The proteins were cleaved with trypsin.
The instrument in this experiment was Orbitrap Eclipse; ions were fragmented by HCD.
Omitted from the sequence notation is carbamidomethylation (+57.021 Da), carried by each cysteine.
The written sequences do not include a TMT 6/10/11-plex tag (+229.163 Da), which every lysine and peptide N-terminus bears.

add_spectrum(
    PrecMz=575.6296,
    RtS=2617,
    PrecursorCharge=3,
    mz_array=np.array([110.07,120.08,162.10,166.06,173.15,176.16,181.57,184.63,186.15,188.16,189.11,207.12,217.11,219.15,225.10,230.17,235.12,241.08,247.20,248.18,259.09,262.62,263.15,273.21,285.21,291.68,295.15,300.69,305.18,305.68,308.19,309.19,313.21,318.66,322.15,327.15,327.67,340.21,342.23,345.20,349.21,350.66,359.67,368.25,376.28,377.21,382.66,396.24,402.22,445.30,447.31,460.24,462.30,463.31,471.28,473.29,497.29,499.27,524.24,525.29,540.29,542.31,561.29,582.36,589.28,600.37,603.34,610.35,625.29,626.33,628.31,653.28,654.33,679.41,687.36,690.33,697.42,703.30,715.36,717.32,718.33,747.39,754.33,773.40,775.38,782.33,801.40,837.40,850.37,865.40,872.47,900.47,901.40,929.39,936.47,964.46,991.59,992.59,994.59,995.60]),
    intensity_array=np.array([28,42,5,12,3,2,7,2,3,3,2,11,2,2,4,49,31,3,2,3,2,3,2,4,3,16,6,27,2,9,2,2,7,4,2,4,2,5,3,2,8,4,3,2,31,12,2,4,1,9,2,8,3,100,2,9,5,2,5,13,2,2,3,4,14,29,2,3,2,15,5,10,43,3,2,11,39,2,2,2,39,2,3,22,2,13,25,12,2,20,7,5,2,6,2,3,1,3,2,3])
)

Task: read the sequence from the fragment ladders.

The precursor at m/z 575.6296, charge 3+, has a neutral mass of 1723.867 Da.

y series | from C-terminus | start H2O + H+ (19.018):
y1 376.28: +357.26 = K(+229.16)
y2 463.31: +87.03 = S
y3 600.37: +137.06 = H
y4 697.42: +97.05 = P
Delta (MH+ - last y): 1027.45 = a stretch of undetermined residues

b ladder from the N-terminus, baseline proton = 1.007:
b1 377.21: +376.20 = M(+15.99) with the terminal +229.16
b2 524.24: +147.03 = M(+15.99)
b3 653.28: +129.04 = E
b4 782.33: +129.05 = E
b5 929.39: +147.06 = F

b 929.39 plus y 697.42 differs from the neutral mass plus two protons by 99.07 = V

The matched peptide is M(+15.99)M(+15.99)EEFVPHSK, calculated mass 1723.868 Da.

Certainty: almost certain
Assignments:
110.07: immonium H
120.08: immonium F
207.12: int(PH-CO)
225.10: int(HS)
230.17: tag ion
235.12: int(PH)
241.08: int(EE-H2O)
259.09: int(EE)
291.68: y3-H2O^2+
300.69: y3^2+
322.15: int(PHS)
340.21: y4-H2O^2+
349.21: y4^2+
376.28: y1
377.21: b1
445.30: y2-H2O
460.24: b2-CH4SO
463.31: y2
524.24: b2
582.36: y3-H2O
589.28: b3-CH4SO
600.37: y3
625.29: a3
653.28: b3
679.41: y4-H2O
697.42: y4
718.33: b4-CH4SO
754.33: a4
782.33: b4
865.40: b5-CH4SO
901.40: a5
929.39: b5
964.46: b6-CH4SO